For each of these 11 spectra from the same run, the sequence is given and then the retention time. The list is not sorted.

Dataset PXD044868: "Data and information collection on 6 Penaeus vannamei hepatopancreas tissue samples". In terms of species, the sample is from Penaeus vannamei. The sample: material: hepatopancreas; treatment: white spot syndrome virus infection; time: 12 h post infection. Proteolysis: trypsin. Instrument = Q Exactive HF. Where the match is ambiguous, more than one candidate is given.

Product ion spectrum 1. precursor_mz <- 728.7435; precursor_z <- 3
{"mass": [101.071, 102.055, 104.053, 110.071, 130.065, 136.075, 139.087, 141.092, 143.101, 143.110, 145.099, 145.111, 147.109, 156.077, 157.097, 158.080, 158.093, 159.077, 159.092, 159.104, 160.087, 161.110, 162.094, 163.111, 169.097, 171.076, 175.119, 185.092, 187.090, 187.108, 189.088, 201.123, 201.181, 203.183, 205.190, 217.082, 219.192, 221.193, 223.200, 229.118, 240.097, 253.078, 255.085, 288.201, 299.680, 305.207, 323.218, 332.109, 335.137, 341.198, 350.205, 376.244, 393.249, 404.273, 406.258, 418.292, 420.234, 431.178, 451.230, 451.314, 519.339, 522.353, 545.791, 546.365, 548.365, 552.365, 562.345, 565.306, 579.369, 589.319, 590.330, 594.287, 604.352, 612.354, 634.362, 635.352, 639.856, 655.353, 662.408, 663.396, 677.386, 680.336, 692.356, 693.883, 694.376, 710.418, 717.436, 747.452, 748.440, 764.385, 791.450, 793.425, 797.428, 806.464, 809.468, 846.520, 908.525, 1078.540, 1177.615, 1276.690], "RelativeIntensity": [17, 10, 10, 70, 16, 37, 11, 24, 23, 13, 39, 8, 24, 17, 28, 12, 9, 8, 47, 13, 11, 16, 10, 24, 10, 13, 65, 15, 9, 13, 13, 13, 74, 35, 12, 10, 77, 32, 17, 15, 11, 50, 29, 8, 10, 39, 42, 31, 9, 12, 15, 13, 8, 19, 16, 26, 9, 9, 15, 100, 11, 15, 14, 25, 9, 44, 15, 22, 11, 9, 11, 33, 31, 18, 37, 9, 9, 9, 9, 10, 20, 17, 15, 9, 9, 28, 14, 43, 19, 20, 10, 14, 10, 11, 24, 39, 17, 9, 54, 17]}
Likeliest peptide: [iTRAQ8plex]-TLN[Deamidated]LVSEDVVEQTK[iTRAQ8plex]
ID confidence: 99%
Assigned peaks:
- 451.31: y_1
- 552.37: y_2
- 809.47: y_4
- 908.53: y_5
- 406.26: b_1
- 519.34: b_2
- 634.36: b_3
- 747.45: b_4
- 846.52: b_5
- 1177.62: b_8
- 1276.69: b_9
- 662.41: y_3-H2O
- 663.40: y_3-NH3
- 791.45: y_4-H2O
- 332.11: SED internal
- 431.18: VSED internal
- 101.07: Q immonium
- 102.06: E immonium
Eluted at 41.8 min

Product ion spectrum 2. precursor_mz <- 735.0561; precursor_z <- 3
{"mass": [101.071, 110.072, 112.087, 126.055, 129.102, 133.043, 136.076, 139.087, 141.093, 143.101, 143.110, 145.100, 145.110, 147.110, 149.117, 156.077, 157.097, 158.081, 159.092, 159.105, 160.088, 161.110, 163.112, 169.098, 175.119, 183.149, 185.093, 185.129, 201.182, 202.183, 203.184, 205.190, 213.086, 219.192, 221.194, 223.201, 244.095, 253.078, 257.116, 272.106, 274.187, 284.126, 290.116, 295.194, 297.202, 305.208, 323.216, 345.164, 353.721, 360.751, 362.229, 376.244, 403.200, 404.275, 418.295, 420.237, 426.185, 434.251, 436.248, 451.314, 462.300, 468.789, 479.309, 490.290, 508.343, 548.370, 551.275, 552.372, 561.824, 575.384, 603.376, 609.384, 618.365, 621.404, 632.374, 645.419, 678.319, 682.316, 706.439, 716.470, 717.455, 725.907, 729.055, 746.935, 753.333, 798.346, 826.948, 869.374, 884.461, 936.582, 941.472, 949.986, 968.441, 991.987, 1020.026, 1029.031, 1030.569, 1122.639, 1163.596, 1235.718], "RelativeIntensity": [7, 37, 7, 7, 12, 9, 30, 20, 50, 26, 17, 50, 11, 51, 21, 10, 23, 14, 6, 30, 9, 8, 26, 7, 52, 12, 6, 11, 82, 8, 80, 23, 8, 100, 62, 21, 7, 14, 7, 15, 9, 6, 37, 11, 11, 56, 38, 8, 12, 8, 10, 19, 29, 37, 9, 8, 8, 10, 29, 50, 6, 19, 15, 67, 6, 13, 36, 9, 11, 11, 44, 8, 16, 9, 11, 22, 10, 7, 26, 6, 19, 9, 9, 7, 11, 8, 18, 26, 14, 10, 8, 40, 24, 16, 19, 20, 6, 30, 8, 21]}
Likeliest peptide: [iTRAQ8plex]-MDC[Carbamidomethyl]SAVLGESELK[iTRAQ8plex]R
ID confidence: 99%
Assigned peaks:
- 175.12: y_1
- 360.75: y_3++
- 936.58: y_5
- 468.79: y_5++
- 1122.64: y_7
- 561.82: y_7++
- 1235.72: y_8
- 618.37: y_8++
- 746.94: y_11++
- 826.95: y_12++
- 884.46: y_13++
- 436.25: b_1
- 551.28: b_2
- 798.35: b_4
- 869.37: b_5
- 968.44: b_6
- 729.06: precursor-H2O+++
- 112.09: R-NH3 immonium
- 133.04: C(cam) immonium
Eluted at 35.5 min

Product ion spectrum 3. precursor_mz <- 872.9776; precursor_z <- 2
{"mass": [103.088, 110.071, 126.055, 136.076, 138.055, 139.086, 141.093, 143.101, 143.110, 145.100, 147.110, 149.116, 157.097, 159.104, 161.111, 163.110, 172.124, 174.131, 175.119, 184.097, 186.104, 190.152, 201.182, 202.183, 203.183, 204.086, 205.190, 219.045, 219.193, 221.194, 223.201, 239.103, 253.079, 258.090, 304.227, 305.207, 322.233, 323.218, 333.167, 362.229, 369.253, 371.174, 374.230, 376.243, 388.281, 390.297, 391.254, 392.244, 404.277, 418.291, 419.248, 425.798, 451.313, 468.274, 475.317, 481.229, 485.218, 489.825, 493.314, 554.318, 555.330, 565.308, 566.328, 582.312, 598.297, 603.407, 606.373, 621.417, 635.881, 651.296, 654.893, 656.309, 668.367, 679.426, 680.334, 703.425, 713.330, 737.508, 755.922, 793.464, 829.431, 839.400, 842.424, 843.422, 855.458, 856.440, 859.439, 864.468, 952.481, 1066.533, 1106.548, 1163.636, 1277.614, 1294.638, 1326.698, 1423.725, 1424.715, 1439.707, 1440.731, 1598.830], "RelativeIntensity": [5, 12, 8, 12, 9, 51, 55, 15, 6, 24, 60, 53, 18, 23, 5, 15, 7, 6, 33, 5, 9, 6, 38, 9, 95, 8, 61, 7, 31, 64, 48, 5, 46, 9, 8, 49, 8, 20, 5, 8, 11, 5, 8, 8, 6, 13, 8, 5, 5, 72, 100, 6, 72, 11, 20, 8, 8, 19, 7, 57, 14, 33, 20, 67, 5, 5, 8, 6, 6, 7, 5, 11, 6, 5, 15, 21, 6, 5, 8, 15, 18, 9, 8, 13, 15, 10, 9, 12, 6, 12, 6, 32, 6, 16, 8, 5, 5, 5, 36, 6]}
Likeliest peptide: [iTRAQ8plex]-NYPC[Carbamidomethyl]INLDK[iTRAQ8plex]
ID confidence: 98%
Assigned peaks:
- 451.31: y_1
- 679.43: y_3
- 793.46: y_4
- 1163.64: y_7
- 1326.70: y_8
- 419.25: b_1
- 582.31: b_2
- 839.40: b_4
- 952.48: b_5
- 1066.53: b_6
- 1294.64: b_8
- 1277.61: b_8-NH3
- 391.25: a_1
- 554.32: a_2
- 864.47: precursor-NH3++
- 371.17: PC[Carbamidomethyl]I internal
- 485.22: PC[Carbamidomethyl]IN internal
- 598.30: PC[Carbamidomethyl]INL internal
- 713.33: PC[Carbamidomethyl]INLD internal
- 136.08: Y immonium
Eluted at 37.0 min

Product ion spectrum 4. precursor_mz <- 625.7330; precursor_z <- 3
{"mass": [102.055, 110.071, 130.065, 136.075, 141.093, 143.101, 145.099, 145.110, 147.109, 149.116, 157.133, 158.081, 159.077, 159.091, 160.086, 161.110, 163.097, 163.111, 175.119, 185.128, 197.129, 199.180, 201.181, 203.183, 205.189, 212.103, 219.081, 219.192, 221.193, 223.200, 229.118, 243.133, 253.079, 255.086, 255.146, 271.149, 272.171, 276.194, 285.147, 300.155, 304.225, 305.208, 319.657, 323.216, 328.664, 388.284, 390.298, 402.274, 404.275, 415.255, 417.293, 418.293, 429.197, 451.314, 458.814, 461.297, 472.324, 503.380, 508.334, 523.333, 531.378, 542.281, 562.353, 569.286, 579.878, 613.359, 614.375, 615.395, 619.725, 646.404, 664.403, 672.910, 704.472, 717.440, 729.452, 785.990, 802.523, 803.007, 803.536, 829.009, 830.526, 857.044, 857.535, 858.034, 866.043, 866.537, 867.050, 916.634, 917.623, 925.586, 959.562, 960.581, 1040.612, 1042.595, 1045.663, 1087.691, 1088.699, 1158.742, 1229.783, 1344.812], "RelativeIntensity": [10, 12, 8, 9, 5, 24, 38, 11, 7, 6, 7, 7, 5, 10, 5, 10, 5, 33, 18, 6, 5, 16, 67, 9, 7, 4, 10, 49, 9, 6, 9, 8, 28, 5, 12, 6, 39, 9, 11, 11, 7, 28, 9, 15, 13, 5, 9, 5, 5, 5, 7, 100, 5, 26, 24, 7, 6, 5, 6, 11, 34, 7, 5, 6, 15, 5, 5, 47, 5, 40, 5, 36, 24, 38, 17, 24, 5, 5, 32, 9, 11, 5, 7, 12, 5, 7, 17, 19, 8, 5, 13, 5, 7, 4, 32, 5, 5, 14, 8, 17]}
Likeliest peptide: [iTRAQ8plex]-LIN[Deamidated]AIELVK[iTRAQ8plex]PR
ID confidence: 99%
Assigned peaks:
- 175.12: y_1
- 272.17: y_2
- 704.47: y_3
- 803.54: y_4
- 402.27: y_4++
- 458.81: y_5++
- 1045.66: y_6
- 523.33: y_6++
- 1158.74: y_7
- 579.88: y_7++
- 1229.78: y_8
- 615.40: y_8++
- 1344.81: y_9
- 672.91: y_9++
- 729.45: y_10++
- 418.29: b_1
- 531.38: b_2
- 646.40: b_3
- 717.44: b_4
- 830.53: b_5
- 959.56: b_6
- 255.15: y_2-NH3
- 664.40: y_9-NH3++
- 390.30: a_1
- 503.38: a_2
- 619.73: precursor-H2O+++
- 157.13: AI-CO internal
- 185.13: AI internal
- 229.12: IN[Deamidated] internal
- 243.13: IE internal
- 300.16: IN[Deamidated]A internal
- 429.20: N[Deamidated]AIE internal
- 102.06: E immonium
Eluted at 47.8 min

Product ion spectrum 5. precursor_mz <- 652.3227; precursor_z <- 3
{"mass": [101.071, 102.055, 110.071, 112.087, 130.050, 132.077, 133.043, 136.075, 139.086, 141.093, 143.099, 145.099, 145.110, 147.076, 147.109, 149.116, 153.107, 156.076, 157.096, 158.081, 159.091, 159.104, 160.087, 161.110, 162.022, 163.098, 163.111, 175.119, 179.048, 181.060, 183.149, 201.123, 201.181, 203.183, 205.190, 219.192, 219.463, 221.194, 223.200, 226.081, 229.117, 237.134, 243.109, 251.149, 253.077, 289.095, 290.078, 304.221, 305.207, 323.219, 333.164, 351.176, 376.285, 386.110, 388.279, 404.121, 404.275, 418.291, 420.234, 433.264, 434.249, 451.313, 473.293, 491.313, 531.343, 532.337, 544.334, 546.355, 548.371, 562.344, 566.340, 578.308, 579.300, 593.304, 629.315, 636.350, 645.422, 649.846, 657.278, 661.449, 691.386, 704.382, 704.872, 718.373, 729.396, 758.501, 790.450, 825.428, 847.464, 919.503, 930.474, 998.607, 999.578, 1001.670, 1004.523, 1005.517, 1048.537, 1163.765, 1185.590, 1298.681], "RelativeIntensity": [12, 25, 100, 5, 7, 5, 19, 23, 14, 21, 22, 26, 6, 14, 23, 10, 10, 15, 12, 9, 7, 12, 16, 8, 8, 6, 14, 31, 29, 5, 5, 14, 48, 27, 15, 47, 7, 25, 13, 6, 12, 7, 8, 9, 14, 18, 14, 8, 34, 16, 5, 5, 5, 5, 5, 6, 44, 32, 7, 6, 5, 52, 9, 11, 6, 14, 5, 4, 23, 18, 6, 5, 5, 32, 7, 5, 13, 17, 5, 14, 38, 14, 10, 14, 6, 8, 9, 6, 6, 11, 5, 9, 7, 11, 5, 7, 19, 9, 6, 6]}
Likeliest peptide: [iTRAQ8plex]-VSAEVEEHLHVNQC[Carbamidomethyl]
ID confidence: 99%
Assigned peaks:
- 179.05: y_1
- 657.28: y_5
- 404.28: b_1
- 491.31: b_2
- 562.34: b_3
- 691.39: b_4
- 790.45: b_5
- 919.50: b_6
- 1048.54: b_7
- 1185.59: b_8
- 593.30: b_8++
- 1298.68: b_9
- 649.85: b_9++
- 718.37: b_10++
- 289.10: y_2-H2O
- 290.08: y_2-NH3
- 404.12: y_3-NH3
- 473.29: b_2-H2O
- 544.33: b_3-H2O
- 376.29: a_1
- 351.18: HVN internal
- 101.07: Q immonium
- 102.06: E immonium
- 110.07: H immonium
- 133.04: C(cam) immonium
Eluted at 38.5 min

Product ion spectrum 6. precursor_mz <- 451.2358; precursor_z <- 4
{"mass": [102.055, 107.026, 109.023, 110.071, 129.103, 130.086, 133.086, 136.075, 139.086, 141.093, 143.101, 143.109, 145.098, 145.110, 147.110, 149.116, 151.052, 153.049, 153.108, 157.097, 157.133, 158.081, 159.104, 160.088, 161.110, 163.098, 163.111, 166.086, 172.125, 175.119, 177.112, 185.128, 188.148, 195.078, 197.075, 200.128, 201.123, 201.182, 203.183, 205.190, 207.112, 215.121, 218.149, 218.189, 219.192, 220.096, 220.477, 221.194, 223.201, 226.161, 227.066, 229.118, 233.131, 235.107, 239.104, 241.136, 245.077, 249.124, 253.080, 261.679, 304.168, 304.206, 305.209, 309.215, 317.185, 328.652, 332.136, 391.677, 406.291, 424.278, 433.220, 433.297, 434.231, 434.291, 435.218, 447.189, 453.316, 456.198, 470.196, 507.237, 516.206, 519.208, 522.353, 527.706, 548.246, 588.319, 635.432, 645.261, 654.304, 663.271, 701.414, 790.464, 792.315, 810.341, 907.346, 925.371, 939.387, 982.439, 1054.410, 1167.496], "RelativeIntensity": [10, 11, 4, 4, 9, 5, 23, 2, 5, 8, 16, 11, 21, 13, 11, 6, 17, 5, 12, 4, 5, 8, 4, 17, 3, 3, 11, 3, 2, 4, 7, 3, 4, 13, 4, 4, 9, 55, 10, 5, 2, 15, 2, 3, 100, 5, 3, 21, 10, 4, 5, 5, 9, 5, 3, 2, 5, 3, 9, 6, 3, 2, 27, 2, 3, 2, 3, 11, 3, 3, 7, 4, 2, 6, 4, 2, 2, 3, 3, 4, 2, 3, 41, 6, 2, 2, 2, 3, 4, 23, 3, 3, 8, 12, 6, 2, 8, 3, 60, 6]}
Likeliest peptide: FDREDFEDLLAK[iTRAQ8plex]
ID confidence: 99%
Assigned peaks:
- 226.16: y_1++
- 522.35: y_2
- 261.68: y_2++
- 635.43: y_3
- 548.25: b_4
- 663.27: b_5
- 332.14: b_5++
- 810.34: b_6
- 939.39: b_7
- 470.20: b_7++
- 1054.41: b_8
- 527.71: b_8++
- 1167.50: b_9
- 434.29: y_1-NH3
- 645.26: b_5-H2O
- 792.32: b_6-H2O
- 235.11: a_2
- 516.21: DRED internal
- 102.06: E immonium
- 305.21: intact tag
Eluted at 47.2 min

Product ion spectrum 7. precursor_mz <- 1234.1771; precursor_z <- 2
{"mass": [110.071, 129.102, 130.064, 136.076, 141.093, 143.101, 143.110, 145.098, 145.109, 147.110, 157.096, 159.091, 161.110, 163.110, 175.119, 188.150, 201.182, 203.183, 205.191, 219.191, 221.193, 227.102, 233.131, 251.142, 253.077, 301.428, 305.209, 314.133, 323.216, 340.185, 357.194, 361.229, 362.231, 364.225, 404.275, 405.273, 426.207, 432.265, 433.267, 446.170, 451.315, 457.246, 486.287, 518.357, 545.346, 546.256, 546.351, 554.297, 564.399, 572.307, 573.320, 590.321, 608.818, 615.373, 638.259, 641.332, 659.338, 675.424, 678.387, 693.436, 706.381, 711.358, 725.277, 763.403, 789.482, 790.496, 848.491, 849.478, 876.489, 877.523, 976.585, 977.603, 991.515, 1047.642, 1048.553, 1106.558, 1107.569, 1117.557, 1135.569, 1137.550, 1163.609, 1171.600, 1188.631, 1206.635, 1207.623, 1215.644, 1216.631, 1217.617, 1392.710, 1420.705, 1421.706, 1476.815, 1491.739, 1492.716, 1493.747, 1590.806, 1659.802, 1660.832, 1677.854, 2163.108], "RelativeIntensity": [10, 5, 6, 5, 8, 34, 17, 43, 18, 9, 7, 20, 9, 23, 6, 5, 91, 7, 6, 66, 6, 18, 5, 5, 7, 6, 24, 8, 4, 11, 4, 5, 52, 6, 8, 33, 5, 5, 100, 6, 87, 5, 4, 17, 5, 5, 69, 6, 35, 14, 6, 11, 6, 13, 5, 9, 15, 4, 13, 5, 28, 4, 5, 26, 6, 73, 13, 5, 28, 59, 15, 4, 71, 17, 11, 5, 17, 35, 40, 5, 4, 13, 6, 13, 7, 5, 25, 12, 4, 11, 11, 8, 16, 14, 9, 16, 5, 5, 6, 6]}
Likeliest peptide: [iTRAQ8plex]-GAIC[Carbamidomethyl]GLDGSVWAVSPELK[iTRAQ8plex]
ID confidence: 99%
Assigned peaks:
- 451.32: y_1
- 564.40: y_2
- 693.44: y_3
- 790.50: y_4
- 877.52: y_5
- 976.59: y_6
- 1047.64: y_7
- 1476.82: y_11
- 362.23: b_1
- 433.27: b_2
- 546.35: b_3
- 706.38: b_4
- 763.40: b_5
- 876.49: b_6
- 991.52: b_7
- 1048.55: b_8
- 1135.57: b_9
- 1420.71: b_11
- 1491.74: b_12
- 1590.81: b_13
- 1677.85: b_14
- 675.42: y_3-H2O
- 1117.56: b_9-H2O
- 1216.63: b_10-H2O
- 1659.80: b_14-H2O
- 405.27: a_2
- 518.36: a_3
- 678.39: a_4
- 848.49: a_6
- 1107.57: a_9
- 1392.71: a_11
- 227.10: PE internal
- 314.13: SPE internal
- 340.19: PEL internal
- 446.17: C[Carbamidomethyl]GLD internal
- 159.09: W immonium
- 305.21: intact tag
- 1421.71: b_11 13C
Eluted at 51.4 min

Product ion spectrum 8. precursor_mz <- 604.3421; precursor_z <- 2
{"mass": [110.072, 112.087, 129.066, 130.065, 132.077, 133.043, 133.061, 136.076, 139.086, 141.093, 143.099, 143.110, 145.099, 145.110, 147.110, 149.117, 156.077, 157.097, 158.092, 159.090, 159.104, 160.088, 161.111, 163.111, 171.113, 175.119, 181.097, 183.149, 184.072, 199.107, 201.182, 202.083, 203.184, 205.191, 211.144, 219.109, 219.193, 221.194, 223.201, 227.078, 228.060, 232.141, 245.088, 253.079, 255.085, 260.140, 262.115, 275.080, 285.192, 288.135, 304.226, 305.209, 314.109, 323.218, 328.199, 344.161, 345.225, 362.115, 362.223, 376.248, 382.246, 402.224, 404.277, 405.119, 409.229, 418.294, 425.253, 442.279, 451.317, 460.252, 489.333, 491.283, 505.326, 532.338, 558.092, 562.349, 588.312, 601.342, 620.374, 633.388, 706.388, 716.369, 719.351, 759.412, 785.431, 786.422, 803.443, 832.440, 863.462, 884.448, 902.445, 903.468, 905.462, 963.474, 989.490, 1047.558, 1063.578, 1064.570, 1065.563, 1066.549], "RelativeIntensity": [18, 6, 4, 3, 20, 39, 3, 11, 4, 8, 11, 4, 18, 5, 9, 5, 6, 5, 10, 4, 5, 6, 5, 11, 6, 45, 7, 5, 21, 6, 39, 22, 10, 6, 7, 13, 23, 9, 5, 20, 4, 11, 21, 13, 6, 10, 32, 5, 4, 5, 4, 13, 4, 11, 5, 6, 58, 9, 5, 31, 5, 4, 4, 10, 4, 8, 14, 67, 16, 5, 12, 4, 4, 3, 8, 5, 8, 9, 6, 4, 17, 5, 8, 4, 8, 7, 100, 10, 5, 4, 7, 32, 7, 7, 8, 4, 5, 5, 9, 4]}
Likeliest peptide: [iTRAQ8plex]-AIMAGN[Deamidated]GIR
ID confidence: 99%
Assigned peaks:
- 175.12: y_1
- 345.23: y_3
- 460.25: y_4
- 588.31: y_6
- 719.35: y_7
- 832.44: y_8
- 376.25: b_1
- 489.33: b_2
- 620.37: b_3
- 863.46: b_6
- 158.09: y_1-NH3
- 328.20: y_3-NH3
- 112.09: R-NH3 immonium
Eluted at 31.8 min

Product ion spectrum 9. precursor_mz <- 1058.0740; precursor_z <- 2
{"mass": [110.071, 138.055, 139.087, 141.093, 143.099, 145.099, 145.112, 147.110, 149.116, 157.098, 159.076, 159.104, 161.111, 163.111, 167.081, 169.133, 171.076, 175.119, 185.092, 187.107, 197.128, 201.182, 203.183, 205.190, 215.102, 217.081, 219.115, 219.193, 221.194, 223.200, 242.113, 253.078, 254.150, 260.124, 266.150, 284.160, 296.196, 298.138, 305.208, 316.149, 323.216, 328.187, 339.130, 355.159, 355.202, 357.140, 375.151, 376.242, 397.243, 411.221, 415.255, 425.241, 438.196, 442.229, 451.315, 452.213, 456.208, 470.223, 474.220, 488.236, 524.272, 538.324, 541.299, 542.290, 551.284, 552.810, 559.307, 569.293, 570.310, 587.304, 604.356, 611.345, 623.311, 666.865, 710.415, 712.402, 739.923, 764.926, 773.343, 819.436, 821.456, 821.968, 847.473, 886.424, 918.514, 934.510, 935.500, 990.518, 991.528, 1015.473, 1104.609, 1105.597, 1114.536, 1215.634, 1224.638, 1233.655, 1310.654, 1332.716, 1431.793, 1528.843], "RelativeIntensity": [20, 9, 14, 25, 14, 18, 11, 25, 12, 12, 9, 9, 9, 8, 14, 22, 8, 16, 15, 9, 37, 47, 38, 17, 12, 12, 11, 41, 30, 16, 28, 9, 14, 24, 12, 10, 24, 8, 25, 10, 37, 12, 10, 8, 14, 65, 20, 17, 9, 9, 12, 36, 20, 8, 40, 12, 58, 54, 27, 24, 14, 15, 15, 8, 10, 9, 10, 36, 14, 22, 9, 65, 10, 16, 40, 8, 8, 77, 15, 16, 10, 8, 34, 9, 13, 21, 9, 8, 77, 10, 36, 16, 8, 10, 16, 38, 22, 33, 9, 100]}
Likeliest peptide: VDTGTLPVVEIGSHVC[Carbamidomethyl]K[iTRAQ8plex]
ID confidence: 99%
Assigned peaks:
- 451.32: y_1
- 611.35: y_2
- 710.42: y_3
- 847.47: y_4
- 934.51: y_5
- 991.53: y_6
- 1104.61: y_7
- 1233.66: y_8
- 1332.72: y_9
- 666.87: y_9++
- 1431.79: y_10
- 1528.84: y_11
- 764.93: y_11++
- 821.46: y_12++
- 215.10: b_2
- 316.15: b_3
- 474.22: b_5
- 587.30: b_6
- 1215.63: y_8-H2O
- 298.14: b_3-H2O
- 355.16: b_4-H2O
- 456.21: b_5-H2O
- 569.29: b_6-H2O
- 187.11: a_2
- 559.31: a_6
- 242.11: TGT-H2O internal
- 260.12: TGT internal
- 296.20: PVV internal
- 328.19: VVE internal
- 375.15: DTGT internal
- 425.24: PVVE internal
- 538.32: PVVEI internal
- 110.07: H immonium
Eluted at 41.5 min

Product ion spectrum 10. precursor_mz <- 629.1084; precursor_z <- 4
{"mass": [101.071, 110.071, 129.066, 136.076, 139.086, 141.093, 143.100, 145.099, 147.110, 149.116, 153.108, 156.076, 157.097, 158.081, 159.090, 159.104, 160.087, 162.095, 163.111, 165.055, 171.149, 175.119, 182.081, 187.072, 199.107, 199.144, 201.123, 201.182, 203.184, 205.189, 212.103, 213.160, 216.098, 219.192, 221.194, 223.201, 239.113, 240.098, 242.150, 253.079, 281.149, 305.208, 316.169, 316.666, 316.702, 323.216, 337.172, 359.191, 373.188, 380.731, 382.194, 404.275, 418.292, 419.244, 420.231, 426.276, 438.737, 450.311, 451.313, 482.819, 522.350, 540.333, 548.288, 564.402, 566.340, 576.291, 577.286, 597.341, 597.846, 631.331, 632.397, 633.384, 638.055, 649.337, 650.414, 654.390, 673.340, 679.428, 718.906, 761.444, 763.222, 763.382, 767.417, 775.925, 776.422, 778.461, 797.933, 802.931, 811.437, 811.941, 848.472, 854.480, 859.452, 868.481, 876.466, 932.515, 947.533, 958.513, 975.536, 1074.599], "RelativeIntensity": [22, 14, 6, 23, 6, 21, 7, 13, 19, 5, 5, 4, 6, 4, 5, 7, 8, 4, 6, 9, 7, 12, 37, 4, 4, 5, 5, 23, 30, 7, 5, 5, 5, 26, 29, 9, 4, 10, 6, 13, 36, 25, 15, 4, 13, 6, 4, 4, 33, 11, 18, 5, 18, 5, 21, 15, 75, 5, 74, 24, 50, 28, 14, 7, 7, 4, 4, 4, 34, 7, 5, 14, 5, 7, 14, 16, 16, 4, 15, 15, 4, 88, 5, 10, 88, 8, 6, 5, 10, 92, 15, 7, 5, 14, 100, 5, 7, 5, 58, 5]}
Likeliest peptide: [iTRAQ8plex]-NK[iTRAQ8plex]LN[Deamidated]DLEDALQQAK[iTRAQ8plex]
ID confidence: 95%
Assigned peaks:
- 451.31: y_1
- 522.35: y_2
- 650.41: y_3
- 778.46: y_4
- 419.24: b_1
- 426.28: b_2++
- 482.82: b_3++
- 540.33: b_4++
- 597.85: b_5++
- 654.39: b_6++
- 718.91: b_7++
- 776.42: b_8++
- 811.94: b_9++
- 868.48: b_10++
- 932.52: b_11++
- 632.40: y_3-H2O
- 633.38: y_3-NH3
- 761.44: y_4-NH3
- 767.42: b_8-H2O++
- 802.93: b_9-H2O++
- 101.07: Q immonium
- 305.21: intact tag
Eluted at 39.4 min

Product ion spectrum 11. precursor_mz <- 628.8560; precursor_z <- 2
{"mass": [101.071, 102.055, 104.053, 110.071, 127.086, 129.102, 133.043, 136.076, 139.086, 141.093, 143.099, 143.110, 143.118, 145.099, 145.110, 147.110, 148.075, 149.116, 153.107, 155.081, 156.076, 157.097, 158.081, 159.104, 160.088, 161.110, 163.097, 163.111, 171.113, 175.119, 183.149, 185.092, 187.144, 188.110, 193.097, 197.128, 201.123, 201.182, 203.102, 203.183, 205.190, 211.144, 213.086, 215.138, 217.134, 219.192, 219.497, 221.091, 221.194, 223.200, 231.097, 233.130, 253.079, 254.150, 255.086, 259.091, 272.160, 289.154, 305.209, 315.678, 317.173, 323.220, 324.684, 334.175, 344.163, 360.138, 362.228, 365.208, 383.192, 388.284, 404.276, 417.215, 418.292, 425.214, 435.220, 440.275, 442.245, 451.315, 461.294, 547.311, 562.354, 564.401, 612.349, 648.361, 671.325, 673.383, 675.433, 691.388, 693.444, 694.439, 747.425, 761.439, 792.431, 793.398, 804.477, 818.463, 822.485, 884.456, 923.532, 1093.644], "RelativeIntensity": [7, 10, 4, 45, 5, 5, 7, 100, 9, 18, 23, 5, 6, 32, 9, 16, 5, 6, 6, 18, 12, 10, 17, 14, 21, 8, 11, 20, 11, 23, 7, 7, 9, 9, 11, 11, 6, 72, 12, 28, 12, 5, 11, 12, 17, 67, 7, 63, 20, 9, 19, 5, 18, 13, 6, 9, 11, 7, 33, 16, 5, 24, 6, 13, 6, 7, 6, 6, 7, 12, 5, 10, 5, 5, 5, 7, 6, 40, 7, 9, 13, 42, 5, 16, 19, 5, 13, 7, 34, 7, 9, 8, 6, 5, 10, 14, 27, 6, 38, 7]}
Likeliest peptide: YGLTEEK[iTRAQ8plex]L
ID confidence: 99%
Assigned peaks:
- 564.40: y_2
- 693.44: y_3
- 822.49: y_4
- 923.53: y_5
- 1093.64: y_7
- 221.09: b_2
- 334.18: b_3
- 435.22: b_4
- 675.43: y_3-H2O
- 804.48: y_4-H2O
- 417.22: b_4-H2O
- 193.10: a_2
- 254.15: GLT-H2O internal
- 272.16: GLT internal
- 360.14: TEE internal
- 673.38: EEK[iTRAQ8plex]-H2O internal
- 691.39: EEK[iTRAQ8plex] internal
- 102.06: E immonium
- 136.08: Y immonium
- 305.21: intact tag
Eluted at 35.1 min